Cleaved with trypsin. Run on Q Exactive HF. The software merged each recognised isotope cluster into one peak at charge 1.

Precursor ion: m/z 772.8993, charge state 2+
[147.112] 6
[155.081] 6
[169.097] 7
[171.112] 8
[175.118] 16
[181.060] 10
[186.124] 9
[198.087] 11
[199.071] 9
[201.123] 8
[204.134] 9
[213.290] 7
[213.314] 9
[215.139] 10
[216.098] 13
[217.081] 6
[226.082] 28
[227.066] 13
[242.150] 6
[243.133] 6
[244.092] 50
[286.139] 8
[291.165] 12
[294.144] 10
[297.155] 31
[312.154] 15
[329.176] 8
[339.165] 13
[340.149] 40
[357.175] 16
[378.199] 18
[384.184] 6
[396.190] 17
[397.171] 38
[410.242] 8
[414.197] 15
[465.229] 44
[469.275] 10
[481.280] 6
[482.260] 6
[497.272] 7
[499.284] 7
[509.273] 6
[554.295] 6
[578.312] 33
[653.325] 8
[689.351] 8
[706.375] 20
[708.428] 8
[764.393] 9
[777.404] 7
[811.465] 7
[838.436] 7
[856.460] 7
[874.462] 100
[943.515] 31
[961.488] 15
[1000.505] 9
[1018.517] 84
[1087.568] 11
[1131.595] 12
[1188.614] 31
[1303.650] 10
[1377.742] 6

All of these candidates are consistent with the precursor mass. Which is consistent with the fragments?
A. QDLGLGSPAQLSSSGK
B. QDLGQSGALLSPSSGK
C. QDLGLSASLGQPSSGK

Candidate A. b and y ions matched in the spectrum: 16 for A, 9 for B and 10 for C.

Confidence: confident, 99%
Marked peaks: 147.112 is y1+, 169.097 is internal PA, 171.112 is internal LG, 186.124 is y2-H2O+, 201.123 is internal LS, 204.134 is y2+, 216.098 is a2+, 226.082 is b2-H2O+, 227.066 is b2-NH3+, 242.150 is internal QL, 244.092 is b2+, 286.139 is internal DLG, 291.165 is y3+, 297.155 is internal PAQ, 329.176 is a3+, 339.165 is b3-H2O+, 340.149 is b3-NH3+, 357.175 is b3+, 378.199 is y4+, 384.184 is internal SPAQ, 396.190 is b4-H2O+, 397.171 is b4-NH3+, 410.242 is internal PAQL, 414.197 is b4+, 465.229 is y5+, 497.272 is internal PAQLS, 509.273 is b5-H2O+, 578.312 is y6+, 653.325 is b7-H2O+, 689.351 is y7-NH3+, 706.375 is y7+, 764.393 is prec-NH3++, 777.404 is y8+, 856.460 is y9-H2O+, 874.462 is y9+, 961.488 is y10+, 1000.505 is y11-H2O+, 1018.517 is y11+, 1131.595 is y12+, 1188.614 is y13+